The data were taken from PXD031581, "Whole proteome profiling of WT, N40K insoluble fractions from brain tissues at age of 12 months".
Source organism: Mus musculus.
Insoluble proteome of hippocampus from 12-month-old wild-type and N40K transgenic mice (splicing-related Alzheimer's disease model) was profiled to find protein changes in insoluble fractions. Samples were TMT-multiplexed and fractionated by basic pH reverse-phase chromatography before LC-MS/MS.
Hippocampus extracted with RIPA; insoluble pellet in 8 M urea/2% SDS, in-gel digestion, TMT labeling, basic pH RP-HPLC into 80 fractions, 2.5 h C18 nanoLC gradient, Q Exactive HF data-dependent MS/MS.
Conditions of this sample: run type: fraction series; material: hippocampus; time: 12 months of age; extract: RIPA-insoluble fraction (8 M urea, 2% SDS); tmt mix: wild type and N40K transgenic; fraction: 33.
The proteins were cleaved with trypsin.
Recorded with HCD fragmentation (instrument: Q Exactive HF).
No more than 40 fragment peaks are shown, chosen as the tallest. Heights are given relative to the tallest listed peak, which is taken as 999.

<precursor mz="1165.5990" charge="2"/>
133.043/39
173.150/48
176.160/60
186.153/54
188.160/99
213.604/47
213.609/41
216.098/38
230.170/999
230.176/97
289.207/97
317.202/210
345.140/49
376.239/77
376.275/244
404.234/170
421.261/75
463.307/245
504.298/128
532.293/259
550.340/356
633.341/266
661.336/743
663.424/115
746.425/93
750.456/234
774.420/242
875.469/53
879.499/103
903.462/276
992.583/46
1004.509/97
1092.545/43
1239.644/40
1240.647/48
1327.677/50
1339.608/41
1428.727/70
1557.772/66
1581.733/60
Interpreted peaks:
- y1 +K(tmt), 376.275
- y2 +S, 463.307
- y3 +S, 550.340
- y4 +L, 663.424
- y5 +S, 750.456
- y6 +E, 879.499
- y7 +L, 992.583
- y9 +SC(cam), 1239.644
- b1 +(tmt)-S, 317.202
- b2 +S, 404.234
- b3 +Q, 532.293
- b4 +E, 661.336
- b5 +I, 774.420
- b6 +E, 903.462
- b7 +T, 1004.509
- a1, 289.207
- a2, 376.239
- a3, 504.298
- a4, 633.341
- a5, 746.425
- a6, 875.469
- internal-SQ, 216.098
- internal-SQE, 345.140
- imm C(cam), 133.043
- intact tag, 230.170
- y9 13C, 1240.647
Peptide call: (tmt)-SSQEIETSSC(cam)LESLSSK(tmt) [firm]
Formula: C90[13C]8H166N22[15N]2O38S
Calculated monoisotopic mass: 2329.1725 Da
Precursor error: +4.7 ppm
Share of listed intensity explained: 86%
Bond coverage: 15 of 16
Protein match: Signal-induced proliferation-associated 1-like protein 1 (Sipa1l1, Q8C0T5)
Species: Mus musculus
Measured neutral mass: 2329.183 Da
Residues the ladder does not order: S9-C10